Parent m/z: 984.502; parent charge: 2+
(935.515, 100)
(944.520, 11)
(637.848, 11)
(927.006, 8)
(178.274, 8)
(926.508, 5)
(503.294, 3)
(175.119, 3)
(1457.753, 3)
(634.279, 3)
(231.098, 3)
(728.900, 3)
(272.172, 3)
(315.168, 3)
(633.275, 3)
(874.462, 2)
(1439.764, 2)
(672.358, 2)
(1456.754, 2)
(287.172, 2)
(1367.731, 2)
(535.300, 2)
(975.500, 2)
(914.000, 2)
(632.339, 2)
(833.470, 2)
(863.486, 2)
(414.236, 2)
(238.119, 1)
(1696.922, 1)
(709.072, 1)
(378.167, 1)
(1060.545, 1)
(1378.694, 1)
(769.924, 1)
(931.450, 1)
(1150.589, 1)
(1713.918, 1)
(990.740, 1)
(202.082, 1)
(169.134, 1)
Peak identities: [(175.119, "y1"), (503.294, "y4"), (632.339, "y5"), (874.462, "y7"), (637.848, "y10^2"), (202.082, "b3"), (315.168, "b4"), (414.236, "b5"), (672.358, "y11-H3PO4^2"), (728.900, "y12-H3PO4^2"), (863.486, "y15-H3PO4^2"), (1367.731, "b13-H3PO4"), (287.172, "a4"), (935.515, "p-H3PO4^2"), (975.500, "p-H2O^2")]
Best hit: SGGIVIS[+79.9663]PFRLEELTNR (confidence 0.99)
Calculated mass: 1966.9877 Da
Matched intensity: 67%
Order not shown by the fragments: S1-G3, I6-S7, P8-R10, L11-E12, L14-N16

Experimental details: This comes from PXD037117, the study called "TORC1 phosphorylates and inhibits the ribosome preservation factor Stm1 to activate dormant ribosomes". Species listed for the study: Saccharomyces cerevisiae and Homo sapiens. Experimental condition: extract: phosphopeptides (Fe(III)-IMAC enrichment). The measurements were made on Orbitrap Fusion Lumos.